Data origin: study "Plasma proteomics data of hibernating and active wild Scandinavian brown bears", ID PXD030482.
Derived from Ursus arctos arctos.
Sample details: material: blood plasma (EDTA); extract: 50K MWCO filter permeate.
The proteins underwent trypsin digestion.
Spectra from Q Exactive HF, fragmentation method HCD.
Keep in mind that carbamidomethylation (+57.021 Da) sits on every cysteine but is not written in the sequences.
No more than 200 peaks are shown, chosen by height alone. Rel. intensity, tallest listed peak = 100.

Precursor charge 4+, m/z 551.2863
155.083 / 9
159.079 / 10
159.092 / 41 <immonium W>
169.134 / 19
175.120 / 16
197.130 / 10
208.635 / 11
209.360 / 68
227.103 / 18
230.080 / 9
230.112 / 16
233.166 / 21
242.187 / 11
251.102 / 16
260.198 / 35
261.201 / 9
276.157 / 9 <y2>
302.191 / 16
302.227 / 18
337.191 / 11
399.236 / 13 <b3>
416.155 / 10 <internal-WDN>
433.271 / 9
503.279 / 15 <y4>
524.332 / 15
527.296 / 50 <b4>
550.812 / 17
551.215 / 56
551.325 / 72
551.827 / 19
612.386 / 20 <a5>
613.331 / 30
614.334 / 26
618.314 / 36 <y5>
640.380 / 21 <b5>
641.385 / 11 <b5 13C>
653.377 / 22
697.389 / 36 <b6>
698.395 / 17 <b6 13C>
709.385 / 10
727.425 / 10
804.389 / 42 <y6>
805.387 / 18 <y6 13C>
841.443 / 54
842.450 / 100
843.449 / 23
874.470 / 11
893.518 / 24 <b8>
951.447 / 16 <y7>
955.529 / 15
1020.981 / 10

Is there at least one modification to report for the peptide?
None to report.

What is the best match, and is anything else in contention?
LREQIGPVTQEFWDNLEK [almost certain]

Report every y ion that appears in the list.
y2, y4, y5, y6 and y7.

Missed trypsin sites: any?
Cleavage did not occur after R2; the total is 1.

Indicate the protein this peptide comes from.
Apolipoprotein A-I (APOA1, A0A452S0P0, Ursus americanus), residues 83 to 100 (other genes whose proteins hold it: 1).

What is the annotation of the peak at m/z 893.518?
m/z 893.518 = b8; the first 8 residues (LREQIGPV), charge 1+.